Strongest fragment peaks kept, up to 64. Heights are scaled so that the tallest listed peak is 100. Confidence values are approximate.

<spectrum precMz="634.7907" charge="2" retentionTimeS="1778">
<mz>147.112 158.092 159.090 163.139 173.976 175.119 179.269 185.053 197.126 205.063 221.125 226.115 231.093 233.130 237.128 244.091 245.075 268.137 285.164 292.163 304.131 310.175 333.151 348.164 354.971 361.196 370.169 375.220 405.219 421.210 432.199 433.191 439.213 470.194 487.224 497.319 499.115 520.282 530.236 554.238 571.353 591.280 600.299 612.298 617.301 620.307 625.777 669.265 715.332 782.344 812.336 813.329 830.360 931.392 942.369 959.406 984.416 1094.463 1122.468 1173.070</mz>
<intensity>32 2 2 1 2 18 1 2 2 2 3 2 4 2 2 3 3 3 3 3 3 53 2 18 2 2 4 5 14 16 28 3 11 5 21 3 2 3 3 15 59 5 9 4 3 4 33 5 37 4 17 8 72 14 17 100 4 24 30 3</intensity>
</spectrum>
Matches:
1. QRSDLDDEYK (confidence 99%)
Calculated monoisotopic mass: 1267.5681 Da
Error: -1.0 ppm
Matched intensity: 69%
Bonds covered: 7 of 9
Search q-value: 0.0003
Interpreted peaks: y1+ = 147.112, y2+ = 310.175, y3+ = 439.213, y4+ = 554.238, y5+ = 669.265, y6+ = 782.344, y8+ = 984.416, b2+ = 285.164, b4+ = 487.224, b5+ = 600.299, b6+ = 715.332, b7+ = 830.360, b8+ = 959.406, b9+ = 1122.468, y2-H2O+ = 292.163, y3-H2O+ = 421.210, b2-NH3+ = 268.137, b4-NH3+ = 470.194, b7-H2O+ = 812.336, b7-NH3+ = 813.329, b8-NH3+ = 942.369, a9+ = 1094.463, precursor-H2O++ = 625.777, internal-DE = 245.075

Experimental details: Sample source (organism): Arabidopsis thaliana. Peptides were produced with trypsin as the protease.